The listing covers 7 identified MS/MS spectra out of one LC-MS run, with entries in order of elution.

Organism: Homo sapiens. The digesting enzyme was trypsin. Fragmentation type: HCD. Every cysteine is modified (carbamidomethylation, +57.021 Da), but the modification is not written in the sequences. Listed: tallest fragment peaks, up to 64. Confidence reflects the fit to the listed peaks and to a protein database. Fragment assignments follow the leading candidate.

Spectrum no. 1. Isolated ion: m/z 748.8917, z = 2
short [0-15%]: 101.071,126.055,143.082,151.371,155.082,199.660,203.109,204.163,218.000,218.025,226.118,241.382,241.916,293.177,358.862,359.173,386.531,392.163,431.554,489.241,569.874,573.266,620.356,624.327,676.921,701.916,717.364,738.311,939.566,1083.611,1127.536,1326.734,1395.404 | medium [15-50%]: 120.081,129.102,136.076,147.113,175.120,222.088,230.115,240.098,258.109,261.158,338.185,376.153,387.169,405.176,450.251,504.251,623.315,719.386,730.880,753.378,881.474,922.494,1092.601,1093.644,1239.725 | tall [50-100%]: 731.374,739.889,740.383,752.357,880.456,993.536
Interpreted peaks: {"175.120": "y1 +R", "338.185": "y2 +Y", "623.315": "y5 +GVE", "752.357": "y6 +E", "880.456": "y7 +K", "993.536": "y8 +L", "1092.601": "y9 +V", "258.109": "b2 +[Acetyl]-QS", "405.176": "b3 +F", "504.251": "b4 +V", "240.098": "b2-18", "387.169": "b3-18", "143.082": "a1", "230.115": "a2", "739.889": "parent-18^2", "740.383": "parent-17^2", "101.071": "imm(Q)", "120.081": "imm(F)", "136.076": "imm(Y)"}
Match: [Acetyl]-QSFVLKEGVEYR (99%)
Mass error: +1.2 ppm
Explained intensity: 54%
Protein's organism: Homo sapiens

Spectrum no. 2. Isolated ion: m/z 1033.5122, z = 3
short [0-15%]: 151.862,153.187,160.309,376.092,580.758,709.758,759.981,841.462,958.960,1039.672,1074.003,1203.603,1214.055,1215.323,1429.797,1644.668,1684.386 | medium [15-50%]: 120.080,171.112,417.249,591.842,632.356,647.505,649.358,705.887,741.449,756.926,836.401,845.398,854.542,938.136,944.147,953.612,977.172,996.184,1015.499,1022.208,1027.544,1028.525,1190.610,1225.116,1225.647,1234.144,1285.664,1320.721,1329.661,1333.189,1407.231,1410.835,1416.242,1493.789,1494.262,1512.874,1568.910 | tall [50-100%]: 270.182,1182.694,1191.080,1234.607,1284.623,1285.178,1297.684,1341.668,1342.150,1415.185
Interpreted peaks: {"741.449": "y6", "591.842": "y11^2", "1297.684": "y12 +N[Deamidated]", "649.358": "y12^2", "705.887": "y13^2 +L", "1284.623": "y26^2", "1341.668": "y27^2 +N", "1415.185": "y28^2 +F", "171.112": "b2 +IG", "270.182": "b3 +V", "417.249": "b4 +F", "1493.789": "y14-18", "1225.116": "y25-18^2", "120.080": "imm(F)"}
Match: IGVFNTSGGSHSGQNSGTLN[Deamidated]GGDVINLRPNK (85%)
Mass error: -0.9 ppm
Explained intensity: 34%
Protein's organism: Homo sapiens

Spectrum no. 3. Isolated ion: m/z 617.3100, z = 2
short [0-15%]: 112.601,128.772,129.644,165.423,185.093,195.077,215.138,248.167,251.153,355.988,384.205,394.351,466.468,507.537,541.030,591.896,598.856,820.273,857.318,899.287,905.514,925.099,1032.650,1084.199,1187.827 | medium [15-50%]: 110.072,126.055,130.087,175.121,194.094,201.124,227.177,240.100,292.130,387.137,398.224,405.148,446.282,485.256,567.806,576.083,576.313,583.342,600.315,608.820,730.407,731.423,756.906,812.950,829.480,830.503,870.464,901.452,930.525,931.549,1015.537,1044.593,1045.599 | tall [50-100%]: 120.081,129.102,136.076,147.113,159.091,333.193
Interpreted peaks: {"147.113": "y1 +K", "333.193": "y2 +W", "446.282": "y3 +I", "583.342": "y4 +H", "730.407": "y5 +F", "829.480": "y6 +V", "930.525": "y7 +T", "405.148": "b3 +[Acetyl]-M[Oxidation]NT", "129.102": "y1-18", "130.087": "y1-17", "240.100": "b2-64", "387.137": "b3-18", "384.205": "int. VFH", "398.224": "int. FHI", "485.256": "int. TVFH", "110.072": "imm(H)", "120.081": "imm(F)", "159.091": "imm(W)"}
Match: [Acetyl]-M[Oxidation]NTVFHIWK (99%)
Mass error: +3.4 ppm
Explained intensity: 47%
Protein's organism: Homo sapiens

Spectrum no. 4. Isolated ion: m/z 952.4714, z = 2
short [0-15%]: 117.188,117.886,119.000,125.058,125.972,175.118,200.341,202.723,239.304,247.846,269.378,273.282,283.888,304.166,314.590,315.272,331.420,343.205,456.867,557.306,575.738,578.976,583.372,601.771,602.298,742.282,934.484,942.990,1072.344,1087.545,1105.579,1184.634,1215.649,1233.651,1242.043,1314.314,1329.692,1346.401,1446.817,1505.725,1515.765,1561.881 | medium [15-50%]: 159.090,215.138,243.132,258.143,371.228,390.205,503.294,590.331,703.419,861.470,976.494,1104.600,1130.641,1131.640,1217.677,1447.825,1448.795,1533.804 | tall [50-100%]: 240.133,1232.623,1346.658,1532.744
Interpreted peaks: {"175.118": "y1 +R", "390.205": "y3 +SQ", "503.294": "y4 +L", "590.331": "y5 +S", "703.419": "y6 +L", "861.470": "y8 +GT", "976.494": "y9 +D", "1232.623": "y11 +QQ", "1346.658": "y12 +N", "1532.744": "y13 +W", "258.143": "b3 +GSL", "371.228": "b4 +L", "557.306": "b5 +W", "1087.545": "y10-17", "240.133": "b3-18", "942.990": "parent-18^2", "215.138": "int. TL", "159.090": "imm(W)"}
Match: GSLLWNQQDGTLSLSQR picked at isotope +1 (90%)
Explained intensity: 54%
Protein's organism: Homo sapiens

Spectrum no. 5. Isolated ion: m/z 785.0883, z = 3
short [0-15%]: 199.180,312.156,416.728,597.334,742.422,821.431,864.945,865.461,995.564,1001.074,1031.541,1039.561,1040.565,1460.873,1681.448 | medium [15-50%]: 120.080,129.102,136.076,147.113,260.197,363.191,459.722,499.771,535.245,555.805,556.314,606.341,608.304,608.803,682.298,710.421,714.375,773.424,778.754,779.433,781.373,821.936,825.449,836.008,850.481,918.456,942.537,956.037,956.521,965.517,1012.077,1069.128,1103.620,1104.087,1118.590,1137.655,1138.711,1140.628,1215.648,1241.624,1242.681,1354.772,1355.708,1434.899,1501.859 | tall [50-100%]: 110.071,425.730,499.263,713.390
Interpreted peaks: {"147.113": "y1 +K", "363.191": "y3 +TD", "535.245": "y5 +GD", "682.298": "y6 +F", "781.373": "y7 +V", "459.722": "y8^2 +H", "608.304": "y11^2 +PSL", "1137.655": "b10", "129.102": "y1-18", "312.156": "b3-18", "778.754": "parent-18^3", "110.071": "imm(H)", "120.080": "imm(F)", "608.803": "y11^2 iso1"}
Match: ESILQRPLSLPSLHVFGDTDK picked at isotope +1 (90%)
Explained intensity: 29%
Protein's organism: Homo sapiens

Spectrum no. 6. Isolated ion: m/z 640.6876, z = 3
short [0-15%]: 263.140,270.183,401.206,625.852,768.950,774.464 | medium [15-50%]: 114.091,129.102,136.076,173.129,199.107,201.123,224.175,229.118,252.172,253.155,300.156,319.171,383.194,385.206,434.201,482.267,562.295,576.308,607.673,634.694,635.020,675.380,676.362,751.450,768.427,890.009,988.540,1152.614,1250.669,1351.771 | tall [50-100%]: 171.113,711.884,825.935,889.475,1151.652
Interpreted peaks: {"319.171": "y3 +SGR", "434.201": "y4 +D", "562.295": "y5 +K", "675.380": "y6 +L", "889.475": "y8 +DV", "988.540": "y9 +V", "576.308": "y10^2 +Y", "1250.669": "y11 +V", "625.852": "y11^2", "676.362": "y12^2 +T", "711.884": "y13^2 +A", "768.427": "y14^2 +L", "825.935": "y15^2 +D", "270.183": "b2 +[Acetyl]-VK", "385.206": "b3 +D", "252.172": "b2-18", "253.155": "b2-17", "114.091": "a1", "634.694": "parent-18^3", "635.020": "parent-17^3", "173.129": "int. TV-28", "201.123": "int. TV", "229.118": "int. DL", "263.140": "int. VY", "300.156": "int. DLA", "401.206": "int. DLAT", "136.076": "imm(Y)"}
Match: [Acetyl]-VKDLATVYVDVLKDSGR (95%)
Mass error: +2.4 ppm
Explained intensity: 66%
Protein's organism: Homo sapiens

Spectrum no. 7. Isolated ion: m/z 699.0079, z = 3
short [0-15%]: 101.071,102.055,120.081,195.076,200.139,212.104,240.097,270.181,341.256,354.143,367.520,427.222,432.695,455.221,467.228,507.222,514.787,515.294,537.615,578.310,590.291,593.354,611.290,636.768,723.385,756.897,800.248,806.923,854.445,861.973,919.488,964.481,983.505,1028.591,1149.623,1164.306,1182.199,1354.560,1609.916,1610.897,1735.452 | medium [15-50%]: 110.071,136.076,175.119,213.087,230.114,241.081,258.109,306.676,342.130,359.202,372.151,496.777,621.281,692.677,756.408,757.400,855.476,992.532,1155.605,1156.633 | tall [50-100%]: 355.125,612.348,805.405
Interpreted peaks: {"175.119": "y1 +R", "756.408": "y6", "855.476": "y7 +V", "992.532": "y8 +H", "496.777": "y8^2", "1155.605": "y9 +Y", "578.310": "y9^2", "805.405": "y13^2", "983.505": "y16^2 +ENL", "258.109": "b2 +QE", "372.151": "b3 +N", "240.097": "b2-18", "241.081": "b2-17", "354.143": "b3-18", "355.125": "b3-17", "467.228": "b4-18", "611.290": "b10-18^2", "101.071": "a1", "230.114": "a2", "692.677": "parent-18^3", "213.087": "int. PD", "342.130": "int. PDE", "102.055": "imm(E)", "110.071": "imm(H)", "120.081": "imm(F)", "136.076": "imm(Y)"}
Match: QENLPDEIYHVYSFALR picked at isotope +1 (90%)
Explained intensity: 58%
Protein's organism: Homo sapiens